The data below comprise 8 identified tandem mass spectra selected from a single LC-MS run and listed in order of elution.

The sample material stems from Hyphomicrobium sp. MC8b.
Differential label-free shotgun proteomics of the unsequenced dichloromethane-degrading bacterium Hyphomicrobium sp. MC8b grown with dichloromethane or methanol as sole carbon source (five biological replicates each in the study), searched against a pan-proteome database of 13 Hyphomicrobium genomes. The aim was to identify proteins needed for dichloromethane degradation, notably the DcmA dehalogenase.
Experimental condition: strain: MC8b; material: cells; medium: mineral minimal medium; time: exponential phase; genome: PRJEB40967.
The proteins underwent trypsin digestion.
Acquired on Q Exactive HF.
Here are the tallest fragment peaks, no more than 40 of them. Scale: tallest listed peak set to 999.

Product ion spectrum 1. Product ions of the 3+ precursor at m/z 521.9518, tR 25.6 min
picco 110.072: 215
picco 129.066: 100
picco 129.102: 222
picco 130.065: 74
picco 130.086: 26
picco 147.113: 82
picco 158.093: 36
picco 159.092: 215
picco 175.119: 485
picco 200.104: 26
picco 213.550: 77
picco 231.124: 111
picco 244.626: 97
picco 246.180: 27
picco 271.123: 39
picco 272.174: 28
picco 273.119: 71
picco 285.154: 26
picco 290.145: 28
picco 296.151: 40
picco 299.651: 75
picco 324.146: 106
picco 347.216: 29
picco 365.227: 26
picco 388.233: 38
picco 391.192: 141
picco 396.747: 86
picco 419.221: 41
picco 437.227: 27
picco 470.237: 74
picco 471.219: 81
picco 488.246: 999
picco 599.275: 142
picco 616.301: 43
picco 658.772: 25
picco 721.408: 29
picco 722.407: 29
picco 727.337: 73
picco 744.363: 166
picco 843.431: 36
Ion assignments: y4 488.246, y1 175.119, immonium H 110.072, immonium W 159.092, y7 744.363, y5-17 599.275, y3 391.192, internal HW 324.146, internal GA 129.066, y4^2+ 244.626, y4-17 471.219, y5-18^2+ 299.651, y4-18 470.237, y7-17 727.337, y2-17 273.119, y5 616.301, internal HW-28 296.151, y8 843.431, y1-17 158.093, b3-18 347.216, b6 721.408, y2 290.145, internal HWL 437.227, internal GVGA 285.154, b3 365.227, internal AQ 200.104
Potential peptides:
1. VKHWLGVGAQPTDR	0.98
Share of listed intensity explained: 79% | Bonds covered: 8 of 13 | Measured neutral mass: 1562.834 Da

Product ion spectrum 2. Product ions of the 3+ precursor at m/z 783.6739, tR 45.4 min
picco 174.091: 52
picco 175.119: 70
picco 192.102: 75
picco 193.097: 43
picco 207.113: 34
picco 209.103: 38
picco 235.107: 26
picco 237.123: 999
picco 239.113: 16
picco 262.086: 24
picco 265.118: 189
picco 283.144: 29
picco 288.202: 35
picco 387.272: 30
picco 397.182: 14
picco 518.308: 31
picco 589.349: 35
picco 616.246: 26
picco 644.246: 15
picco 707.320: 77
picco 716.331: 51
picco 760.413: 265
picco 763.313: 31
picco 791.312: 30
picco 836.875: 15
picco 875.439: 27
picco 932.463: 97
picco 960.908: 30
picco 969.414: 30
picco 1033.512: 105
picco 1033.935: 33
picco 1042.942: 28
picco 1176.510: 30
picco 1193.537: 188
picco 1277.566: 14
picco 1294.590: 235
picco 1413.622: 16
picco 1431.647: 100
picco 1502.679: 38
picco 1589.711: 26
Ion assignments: a2 237.123, y7 760.413, y12 1294.590, b2 265.118, y11 1193.537, y10 1033.512, y13 1431.647, y9 932.463, y13-18^2+ 707.320, y1 175.119, y13^2+ 716.331, internal AH 209.103, y14 1502.679, y5 589.349, y2 288.202, internal FS-28 207.113, y19-18^2+ 1033.935, y4 518.308, y18-17^2+ 960.908, y18^2+ 969.414, y11-17 1176.510, y3 387.272, y19^2+ 1042.942, y8 875.439, y15 1589.711, internal FS 235.107, internal C[+57.0215]T 262.086, y13-18 1413.622, internal HT 239.113, y16-18^2+ 836.875, internal TSAH 397.182, y12-17 1277.566
Potential peptides:
1. TYFSC[+57.0215]TSAHTC[+57.0215]TGDGNAMVLR	0.99
Share of listed intensity explained: 91% | Bonds covered: 16 of 20 | Measured neutral mass: 2348.000 Da

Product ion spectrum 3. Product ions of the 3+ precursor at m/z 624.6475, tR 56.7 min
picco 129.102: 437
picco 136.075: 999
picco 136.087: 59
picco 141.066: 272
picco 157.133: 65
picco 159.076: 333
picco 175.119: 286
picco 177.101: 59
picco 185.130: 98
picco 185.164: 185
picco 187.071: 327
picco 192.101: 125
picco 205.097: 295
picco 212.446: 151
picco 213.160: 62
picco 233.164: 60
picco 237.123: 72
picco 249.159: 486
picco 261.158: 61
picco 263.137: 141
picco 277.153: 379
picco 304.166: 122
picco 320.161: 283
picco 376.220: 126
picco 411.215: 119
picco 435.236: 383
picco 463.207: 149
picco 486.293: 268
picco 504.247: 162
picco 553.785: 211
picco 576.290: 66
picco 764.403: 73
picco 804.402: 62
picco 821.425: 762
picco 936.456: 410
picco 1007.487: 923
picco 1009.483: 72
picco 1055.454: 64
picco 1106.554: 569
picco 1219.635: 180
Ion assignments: immonium Y 136.075, y9 1007.487, y7 821.425, y10 1106.554, internal YL-28 249.159, y8 936.456, y3 435.236, internal YL 277.153, a2 159.076, b2 187.071, internal FG 205.097, y1 175.119, internal GVY 320.161, y10^2+ 553.785, internal LV-28 185.164, y11 1219.635, y9^2+ 504.247, internal VY 263.137, internal VYL 376.220, internal FGV 304.166, y7^2+ 411.215, y6 764.403, internal LV 213.160, y7-17 804.402, internal FG-28 177.101
Potential peptides:
1. GEFGVYLVADGSNKPYR	0.99
Share of listed intensity explained: 80% | Bonds covered: 9 of 16 | Measured neutral mass: 1870.921 Da

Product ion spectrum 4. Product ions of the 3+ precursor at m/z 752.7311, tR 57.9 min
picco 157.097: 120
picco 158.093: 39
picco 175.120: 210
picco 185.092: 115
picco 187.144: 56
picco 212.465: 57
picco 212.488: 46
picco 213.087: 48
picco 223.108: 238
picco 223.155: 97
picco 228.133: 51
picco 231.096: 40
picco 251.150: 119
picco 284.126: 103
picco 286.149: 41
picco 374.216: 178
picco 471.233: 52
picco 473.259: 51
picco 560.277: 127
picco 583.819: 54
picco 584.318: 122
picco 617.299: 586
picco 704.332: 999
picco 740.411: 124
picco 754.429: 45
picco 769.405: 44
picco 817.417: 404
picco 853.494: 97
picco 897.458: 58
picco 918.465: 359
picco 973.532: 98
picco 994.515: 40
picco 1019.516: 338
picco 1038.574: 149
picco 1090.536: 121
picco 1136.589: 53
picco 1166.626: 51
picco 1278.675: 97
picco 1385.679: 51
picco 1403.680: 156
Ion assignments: y7 704.332, y6 617.299, y8 817.417, y9 918.465, y10 1019.516, y1 175.120, y3 374.216, y14 1403.680, b10 1038.574, y5 560.277, b7 740.411, y11 1090.536, b2 157.097, internal IH 251.150, internal IH-28 223.155, b8 853.494, b11^2+ 583.819, internal GYIH 471.233, b11 1166.626, internal GLG 228.133, y14-18 1385.679, y2-17 286.149, y1-17 158.093
Potential peptides:
1. VGLGYIHIGQQATTLSGGEAQR	0.99
Share of listed intensity explained: 78% | Bonds covered: 13 of 21 | Measured neutral mass: 2255.171 Da

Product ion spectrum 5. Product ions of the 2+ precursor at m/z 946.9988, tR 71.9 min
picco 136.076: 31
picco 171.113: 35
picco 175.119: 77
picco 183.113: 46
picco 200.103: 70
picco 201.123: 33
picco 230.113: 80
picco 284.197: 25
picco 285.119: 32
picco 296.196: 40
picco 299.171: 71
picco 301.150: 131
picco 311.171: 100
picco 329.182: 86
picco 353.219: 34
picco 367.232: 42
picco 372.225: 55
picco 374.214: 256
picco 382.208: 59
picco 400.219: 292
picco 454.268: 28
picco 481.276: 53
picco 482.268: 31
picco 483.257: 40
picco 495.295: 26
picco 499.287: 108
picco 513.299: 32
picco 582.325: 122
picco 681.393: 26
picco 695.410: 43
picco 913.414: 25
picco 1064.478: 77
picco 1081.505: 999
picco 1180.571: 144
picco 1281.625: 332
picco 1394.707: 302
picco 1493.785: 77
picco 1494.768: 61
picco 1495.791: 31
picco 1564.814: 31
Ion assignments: y9 1081.505, y11 1281.625, y12 1394.707, b4 400.219, y3 374.214, y10 1180.571, internal TQA 301.150, b5 499.287, b3-18 311.171, b3 329.182, internal TQ 230.113, y9-17 1064.478, y1 175.119, y13 1493.785, internal QAV 299.171, internal QA 200.103, b4-18 382.208, a4 372.225, b5-18 481.276, b2-18 183.113, b7-18 695.410, internal AV 171.113, b2 201.123, immonium Y 136.076, y14 1564.814, internal AVI 284.197, y7 913.414
Potential peptides:
1. VTQAVITVPAYFNDAQR	0.99
Share of listed intensity explained: 87% | Bonds covered: 10 of 16 | Measured neutral mass: 1891.983 Da

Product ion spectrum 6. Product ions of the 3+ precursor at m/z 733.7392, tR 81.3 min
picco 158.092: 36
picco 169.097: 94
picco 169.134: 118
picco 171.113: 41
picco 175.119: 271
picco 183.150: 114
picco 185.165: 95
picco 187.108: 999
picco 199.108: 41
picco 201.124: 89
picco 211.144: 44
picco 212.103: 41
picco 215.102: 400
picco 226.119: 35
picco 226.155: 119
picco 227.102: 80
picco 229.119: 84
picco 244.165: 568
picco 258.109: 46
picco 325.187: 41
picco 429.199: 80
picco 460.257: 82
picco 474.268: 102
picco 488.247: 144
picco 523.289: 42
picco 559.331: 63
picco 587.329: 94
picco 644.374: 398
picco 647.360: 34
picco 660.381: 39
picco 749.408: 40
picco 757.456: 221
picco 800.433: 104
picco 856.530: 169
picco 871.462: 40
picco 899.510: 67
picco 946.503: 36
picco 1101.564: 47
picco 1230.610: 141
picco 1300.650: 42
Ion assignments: y6 644.374, y1 175.119, y7 757.456, y8 856.530, b12 1230.610, b8 800.433, y4 474.268, b9 899.510, b11 1101.564, internal AEG 258.109, y1-17 158.092
Potential peptides:
1. KIMAEGGLVSDEIVIGIIADR	0.90
Share of listed intensity explained: 30% | Bonds covered: 9 of 20 | Measured neutral mass: 2198.196 Da

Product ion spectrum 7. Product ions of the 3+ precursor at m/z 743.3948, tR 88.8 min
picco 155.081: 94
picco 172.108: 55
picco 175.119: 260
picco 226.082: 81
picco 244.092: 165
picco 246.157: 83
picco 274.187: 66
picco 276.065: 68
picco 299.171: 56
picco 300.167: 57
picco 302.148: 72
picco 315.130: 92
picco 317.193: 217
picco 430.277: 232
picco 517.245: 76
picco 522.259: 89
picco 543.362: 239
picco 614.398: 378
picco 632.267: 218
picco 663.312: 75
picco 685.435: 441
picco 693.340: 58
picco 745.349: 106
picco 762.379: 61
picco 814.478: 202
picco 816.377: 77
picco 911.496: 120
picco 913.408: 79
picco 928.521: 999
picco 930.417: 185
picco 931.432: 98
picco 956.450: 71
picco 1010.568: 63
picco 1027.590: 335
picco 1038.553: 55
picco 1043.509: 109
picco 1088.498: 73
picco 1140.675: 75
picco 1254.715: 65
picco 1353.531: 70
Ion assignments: y9 928.521, y7 685.435, y6 614.398, y10 1027.590, y1 175.119, y5 543.362, y4 430.277, y3 317.193, y8 814.478, internal NE 244.092, y9-17 911.496, internal PG 155.081, internal NEA 315.130, y2 246.157, internal NE-18 226.082, y11 1140.675, b12 1088.498, internal PGF 302.148, b11-18 956.450, y12 1254.715, y10-17 1010.568, y3-17 300.167, internal LAN 299.171
Potential peptides:
1. GTPGFSGADLANLVNEAALLAAR	0.99
Share of listed intensity explained: 74% | Bonds covered: 12 of 22 | Measured neutral mass: 2227.163 Da

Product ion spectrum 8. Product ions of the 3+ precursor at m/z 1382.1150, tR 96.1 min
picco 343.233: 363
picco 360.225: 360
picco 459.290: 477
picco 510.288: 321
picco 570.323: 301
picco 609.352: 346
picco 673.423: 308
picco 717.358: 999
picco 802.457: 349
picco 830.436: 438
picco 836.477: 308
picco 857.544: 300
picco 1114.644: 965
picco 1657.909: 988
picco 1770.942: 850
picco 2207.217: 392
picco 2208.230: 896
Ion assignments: b7 717.358, y11 1114.644, y17 1770.942, y4 459.290, b8 830.436, y3 360.225, internal PVLEA 510.288, y6 673.423, b6 570.323, y8 857.544
Potential peptides:
1. LSGLQAM[+15.9949]LPVLEAVVQSGKPLLIIAEDVEGEALATLVVNK	0.90
Share of listed intensity explained: 59% | Bonds covered: 9 of 39 | Measured neutral mass: 4143.323 Da